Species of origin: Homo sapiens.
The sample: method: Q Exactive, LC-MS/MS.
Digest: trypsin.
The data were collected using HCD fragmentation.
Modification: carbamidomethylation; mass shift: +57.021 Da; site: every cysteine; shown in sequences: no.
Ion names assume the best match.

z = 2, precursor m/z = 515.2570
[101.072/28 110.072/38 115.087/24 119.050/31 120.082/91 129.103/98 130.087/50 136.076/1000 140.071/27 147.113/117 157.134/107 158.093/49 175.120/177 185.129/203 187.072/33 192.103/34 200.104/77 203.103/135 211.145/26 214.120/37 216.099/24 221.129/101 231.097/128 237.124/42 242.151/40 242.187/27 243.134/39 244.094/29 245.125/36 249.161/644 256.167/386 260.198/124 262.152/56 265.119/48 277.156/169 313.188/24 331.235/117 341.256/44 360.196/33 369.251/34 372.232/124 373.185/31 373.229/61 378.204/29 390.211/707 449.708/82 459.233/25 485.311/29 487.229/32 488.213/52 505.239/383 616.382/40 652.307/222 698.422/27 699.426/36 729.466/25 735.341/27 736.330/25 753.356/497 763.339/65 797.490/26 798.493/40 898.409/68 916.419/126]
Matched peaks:
175.120  y1+ +R
262.152  y2+ +S
390.211  y3+ +Q
505.239  y4+ +N[Deamidated]
652.307  y5+ +F
753.356  y6+ +T
916.419  y7+ +Y
277.156  b2+ +IY
378.204  b3+ +T
158.093  y1-NH3+
245.125  y2-NH3+
373.185  y3-NH3+
487.229  y4-H2O+
488.213  y4-NH3+
735.341  y6-H2O+
736.330  y6-NH3+
898.409  y7-H2O+
449.708  y7-H2O++
360.196  b3-H2O+
249.161  a2+
216.099  int(QS)
237.124  int(YT-CO)
244.094  int(N[Deamidated]Q)
265.119  int(YT)
101.072  Imm-Q
120.082  Imm-F
136.076  Imm-Y
Leading candidate: IYTFN[Deamidated]QSR, firm, 98%
Calculated monoisotopic mass: 1028.4927 Da; Explained intensity: 64%; From protein: UTP--glucose-1-phosphate uridylyltransferase (UGP2, Q16851); Order not fixed by the main ion series: none